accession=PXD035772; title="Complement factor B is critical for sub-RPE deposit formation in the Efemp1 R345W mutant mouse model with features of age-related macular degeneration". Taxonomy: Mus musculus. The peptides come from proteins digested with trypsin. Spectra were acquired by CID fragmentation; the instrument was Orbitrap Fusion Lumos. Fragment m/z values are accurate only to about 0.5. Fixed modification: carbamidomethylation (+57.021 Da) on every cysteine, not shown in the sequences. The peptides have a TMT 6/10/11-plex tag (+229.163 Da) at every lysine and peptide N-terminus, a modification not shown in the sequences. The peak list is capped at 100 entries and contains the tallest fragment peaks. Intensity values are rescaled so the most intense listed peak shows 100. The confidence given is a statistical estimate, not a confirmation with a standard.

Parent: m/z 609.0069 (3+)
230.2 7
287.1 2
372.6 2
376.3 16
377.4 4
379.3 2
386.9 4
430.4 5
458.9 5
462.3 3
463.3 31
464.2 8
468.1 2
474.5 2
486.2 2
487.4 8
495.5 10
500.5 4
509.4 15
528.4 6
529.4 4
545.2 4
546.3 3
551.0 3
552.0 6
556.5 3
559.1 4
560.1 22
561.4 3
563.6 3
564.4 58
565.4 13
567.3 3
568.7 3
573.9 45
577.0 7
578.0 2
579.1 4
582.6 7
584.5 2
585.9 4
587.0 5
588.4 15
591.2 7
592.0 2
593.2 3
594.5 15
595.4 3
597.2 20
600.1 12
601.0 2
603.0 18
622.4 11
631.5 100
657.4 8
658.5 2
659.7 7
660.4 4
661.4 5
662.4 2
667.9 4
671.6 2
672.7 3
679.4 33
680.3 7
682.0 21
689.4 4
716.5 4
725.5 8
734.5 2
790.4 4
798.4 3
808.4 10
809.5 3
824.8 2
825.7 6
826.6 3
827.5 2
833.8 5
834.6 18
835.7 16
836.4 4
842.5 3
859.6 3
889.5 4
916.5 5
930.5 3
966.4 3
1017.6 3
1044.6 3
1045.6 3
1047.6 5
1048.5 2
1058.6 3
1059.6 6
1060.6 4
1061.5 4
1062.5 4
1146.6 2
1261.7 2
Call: RVVSTSGTEDTSK (prob. 0.99)
Chemical formula: C70[13C]8H135N19[15N]2O28
Precursor mass error: -0.3 ppm
Matched intensity: 53%
Bonds covered: 7 of 12
Taxon: Mus musculus
Labelled peaks:
m/z 376.3: y1
m/z 463.3: y2
m/z 564.4: y3
m/z 679.4: y4
m/z 808.4: y5
m/z 966.4: y7
m/z 859.6: b6
m/z 916.5: b7
m/z 1017.6: b8
m/z 509.4: b8^2+
m/z 1146.6: b9
m/z 573.9: b9^2+
m/z 1261.7: b10
m/z 631.5: b10^2+
m/z 682.0: b11^2+
m/z 661.4: y4-H2O
m/z 790.4: y5-H2O
m/z 567.3: b3-NH3
m/z 622.4: b10-H2O^2+
m/z 603.0: parent-H2O^3+
m/z 377.4: y1 M+1
m/z 464.2: y2 M+1
m/z 565.4: y3 M+1
m/z 662.4: y4-H2O M+1
m/z 680.3: y4 M+1
m/z 809.5: y5 M+1